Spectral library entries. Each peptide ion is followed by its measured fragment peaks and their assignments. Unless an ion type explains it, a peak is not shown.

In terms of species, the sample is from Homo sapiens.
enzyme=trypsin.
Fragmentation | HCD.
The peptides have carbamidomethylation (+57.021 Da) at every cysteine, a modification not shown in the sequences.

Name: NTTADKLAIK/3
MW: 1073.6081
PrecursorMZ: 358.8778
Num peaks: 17
84.081 377 imm. K-NH3
86.097 999 imm. L/I
87.056 232 a1
88.040 112 imm. D
129.102 526 y1-H2O
130.086 198 y1-NH3
147.113 340 y1
188.103 70 a2
216.098 51 b2
260.197 90 y2
331.234 186 y3
344.224 58 y6 2+
379.742 186 y7 2+
430.267 117 y8 2+
444.317 76 y4
687.437 70 y6
758.477 56 y7
Estimated confidence: almost certain, 99%